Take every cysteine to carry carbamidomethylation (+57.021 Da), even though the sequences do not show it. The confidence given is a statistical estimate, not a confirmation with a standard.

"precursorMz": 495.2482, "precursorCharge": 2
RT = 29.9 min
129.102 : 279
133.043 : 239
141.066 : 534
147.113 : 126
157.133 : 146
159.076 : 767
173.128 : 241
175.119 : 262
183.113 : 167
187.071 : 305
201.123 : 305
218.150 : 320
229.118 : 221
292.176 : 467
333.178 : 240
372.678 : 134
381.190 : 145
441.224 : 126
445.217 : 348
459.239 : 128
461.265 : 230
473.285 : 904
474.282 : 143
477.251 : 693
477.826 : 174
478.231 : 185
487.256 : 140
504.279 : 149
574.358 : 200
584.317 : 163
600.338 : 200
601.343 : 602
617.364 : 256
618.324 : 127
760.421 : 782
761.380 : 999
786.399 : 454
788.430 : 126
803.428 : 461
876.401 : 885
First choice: LDCQGQIR, confident
Modifications: only the fixed ones
Explained intensity: 36%
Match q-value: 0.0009
Neutral mass: 988.482 Da
Stretches of unproven order: G5-I7
Peaks accounted for:
129.102 : 279 (unknown)
133.043 : 239 (imm(C(cam)))
141.066 : 534 (unknown)
147.113 : 126 (unknown)
157.133 : 146 (unknown)
159.076 : 767 (unknown)
173.128 : 241 (unknown)
175.119 : 262 (y1)
183.113 : 167 (unknown)
187.071 : 305 (unknown)
201.123 : 305 (a2)
218.150 : 320 (unknown)
229.118 : 221 (b2)
292.176 : 467 (unknown)
333.178 : 240 (unknown)
372.678 : 134 (y6-NH3^2)
381.190 : 145 (y6^2)
441.224 : 126 (unknown)
445.217 : 348 (unknown)
459.239 : 128 (unknown)
461.265 : 230 (unknown)
473.285 : 904 (y4)
474.282 : 143 (unknown)
477.251 : 693 (unknown)
477.826 : 174 (unknown)
478.231 : 185 (unknown)
487.256 : 140 (unknown)
504.279 : 149 (unknown)
574.358 : 200 (unknown)
584.317 : 163 (y5-NH3)
600.338 : 200 (unknown)
601.343 : 602 (y5)
617.364 : 256 (unknown)
618.324 : 127 (unknown)
760.421 : 782 (unknown)
761.380 : 999 (y6)
786.399 : 454 (unknown)
788.430 : 126 (unknown)
803.428 : 461 (unknown)
876.401 : 885 (y7)

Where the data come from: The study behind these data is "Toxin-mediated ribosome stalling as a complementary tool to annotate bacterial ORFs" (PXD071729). Sample from Mycobacterium tuberculosis H37Rv. The digestion used trypsin. These spectra were measured on Orbitrap Eclipse.